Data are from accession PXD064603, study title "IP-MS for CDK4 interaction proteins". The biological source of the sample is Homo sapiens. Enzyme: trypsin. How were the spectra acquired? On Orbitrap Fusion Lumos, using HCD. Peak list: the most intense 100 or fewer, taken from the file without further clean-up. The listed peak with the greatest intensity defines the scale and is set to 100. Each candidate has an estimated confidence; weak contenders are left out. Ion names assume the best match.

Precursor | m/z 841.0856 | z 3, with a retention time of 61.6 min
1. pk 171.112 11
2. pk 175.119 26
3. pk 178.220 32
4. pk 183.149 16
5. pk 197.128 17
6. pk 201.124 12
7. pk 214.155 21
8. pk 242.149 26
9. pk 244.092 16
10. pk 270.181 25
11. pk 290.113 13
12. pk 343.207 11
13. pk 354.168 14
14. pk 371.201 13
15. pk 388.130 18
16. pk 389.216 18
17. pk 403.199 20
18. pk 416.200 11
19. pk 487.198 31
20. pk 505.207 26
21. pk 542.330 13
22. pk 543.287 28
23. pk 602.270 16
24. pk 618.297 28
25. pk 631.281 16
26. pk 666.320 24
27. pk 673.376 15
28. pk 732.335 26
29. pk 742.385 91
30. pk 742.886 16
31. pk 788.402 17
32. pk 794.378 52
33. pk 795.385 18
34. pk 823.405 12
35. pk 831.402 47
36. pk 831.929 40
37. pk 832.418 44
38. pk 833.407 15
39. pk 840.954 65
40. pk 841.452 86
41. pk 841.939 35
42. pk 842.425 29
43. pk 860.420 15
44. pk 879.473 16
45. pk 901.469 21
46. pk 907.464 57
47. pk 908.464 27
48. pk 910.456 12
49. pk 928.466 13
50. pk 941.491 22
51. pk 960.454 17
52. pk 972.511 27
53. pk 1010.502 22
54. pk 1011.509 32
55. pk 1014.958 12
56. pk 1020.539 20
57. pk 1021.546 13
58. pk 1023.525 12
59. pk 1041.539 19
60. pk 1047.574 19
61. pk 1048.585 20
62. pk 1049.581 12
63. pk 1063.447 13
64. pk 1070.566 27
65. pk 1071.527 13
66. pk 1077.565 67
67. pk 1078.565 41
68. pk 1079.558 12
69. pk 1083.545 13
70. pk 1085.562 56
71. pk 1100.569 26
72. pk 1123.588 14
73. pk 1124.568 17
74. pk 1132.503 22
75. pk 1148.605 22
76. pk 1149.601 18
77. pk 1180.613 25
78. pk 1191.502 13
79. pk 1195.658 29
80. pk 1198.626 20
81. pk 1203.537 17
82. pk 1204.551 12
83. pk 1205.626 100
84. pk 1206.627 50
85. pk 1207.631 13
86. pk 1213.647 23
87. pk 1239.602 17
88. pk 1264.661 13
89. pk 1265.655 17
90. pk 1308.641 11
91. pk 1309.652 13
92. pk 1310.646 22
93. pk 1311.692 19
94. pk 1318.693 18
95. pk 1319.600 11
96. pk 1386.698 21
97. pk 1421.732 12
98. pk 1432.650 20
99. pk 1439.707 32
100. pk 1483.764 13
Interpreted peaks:
175.119: y1 +R
389.216: y3 +VD
666.320: y5 +NY
794.378: y6 +Q
907.464: y7 +L
1020.539: y8 +L
1077.565: y9 +G
1148.605: y10 +A
1205.626: y11 +G
505.207: b4
618.297: b5 +L
732.335: b6 +N
831.402: b7 +V
960.454: b8 +E
1132.503: b10 +GD
1203.537: b11 +A
371.201: y3-H2O
1100.569: y21-NH3++
388.130: b3-H2O
487.198: b4-H2O
242.149: int(ALG)
244.092: int(GDA)
795.385: y6 M+1
908.464: y7 M+1
1021.546: y8 M+1
1078.565: y9 M+1
1149.601: y10 M+1
1206.627: y11 M+1
1207.631: y11 M+2
Plausible peptides:
1) (cam)-SC(cam)TVLNVEGDALGAGLLQNYVDR, 0.70
Neutral mass: 2520.235 Da